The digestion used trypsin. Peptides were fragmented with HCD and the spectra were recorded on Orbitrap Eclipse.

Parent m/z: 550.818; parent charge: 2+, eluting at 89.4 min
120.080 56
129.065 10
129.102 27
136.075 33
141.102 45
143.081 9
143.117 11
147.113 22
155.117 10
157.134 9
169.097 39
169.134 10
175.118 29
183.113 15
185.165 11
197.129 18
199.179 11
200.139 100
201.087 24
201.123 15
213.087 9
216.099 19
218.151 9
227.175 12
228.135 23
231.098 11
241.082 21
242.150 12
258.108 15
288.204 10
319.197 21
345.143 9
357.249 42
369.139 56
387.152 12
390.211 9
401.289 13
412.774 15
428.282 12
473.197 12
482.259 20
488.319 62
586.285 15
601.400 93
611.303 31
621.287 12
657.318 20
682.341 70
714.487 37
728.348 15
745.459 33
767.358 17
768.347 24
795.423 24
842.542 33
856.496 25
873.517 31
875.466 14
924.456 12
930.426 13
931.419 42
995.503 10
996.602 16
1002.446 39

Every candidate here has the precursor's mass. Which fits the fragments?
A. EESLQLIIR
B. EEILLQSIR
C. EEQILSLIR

EEQILSLIR, candidate C.

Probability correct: 0.99
Peak identities:
175.118	y1
288.204	y2
401.289	y3
488.319	y4
601.400	y5
714.487	y6
842.542	y7
387.152	b3
412.774	y7-H2O++
241.082	b2-H2O
369.139	b3-H2O
682.341	b6-H2O
795.423	b7-H2O
231.098	a2